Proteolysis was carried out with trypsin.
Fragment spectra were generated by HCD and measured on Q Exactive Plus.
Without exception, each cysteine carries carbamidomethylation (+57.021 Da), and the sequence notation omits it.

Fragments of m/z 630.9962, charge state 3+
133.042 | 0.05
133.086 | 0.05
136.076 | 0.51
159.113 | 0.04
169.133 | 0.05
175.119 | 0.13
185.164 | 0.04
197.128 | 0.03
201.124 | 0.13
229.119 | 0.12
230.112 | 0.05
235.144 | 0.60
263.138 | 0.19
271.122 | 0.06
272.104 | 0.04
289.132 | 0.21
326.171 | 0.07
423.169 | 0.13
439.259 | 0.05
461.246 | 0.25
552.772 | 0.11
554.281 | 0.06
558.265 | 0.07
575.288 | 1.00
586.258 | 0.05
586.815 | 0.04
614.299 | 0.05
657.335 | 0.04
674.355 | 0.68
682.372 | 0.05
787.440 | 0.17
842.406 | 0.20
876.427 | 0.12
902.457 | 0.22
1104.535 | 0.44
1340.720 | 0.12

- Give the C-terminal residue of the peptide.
  Residue: arginine (R).

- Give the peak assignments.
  [(175.119, "y1+"), (461.246, "y4+"), (575.288, "y5+"), (674.355, "y6+"), (787.440, "y7+"), (1340.720, "y12+"), (263.138, "b2+"), (423.169, "b3+"), (876.427, "b7+"), (1104.535, "b9+"), (552.772, "b9++"), (558.265, "y5-NH3+"), (657.335, "y6-NH3+"), (235.144, "a2+"), (169.133, "internal PV-CO"), (197.128, "internal PV"), (201.124, "internal VE-CO"), (229.119, "internal VE"), (230.112, "internal QT"), (289.132, "internal CK"), (326.171, "internal PVE"), (554.281, "internal PVELD"), (133.042, "imm. C(cam)"), (136.076, "imm. Y")]

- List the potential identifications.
  YVCKPVELDIVNGQTR
Chance of being right: 99%

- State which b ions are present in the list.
  b2, b3, b7 and b9.

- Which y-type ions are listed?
  y1, y4, y5, y6, y7 and y12.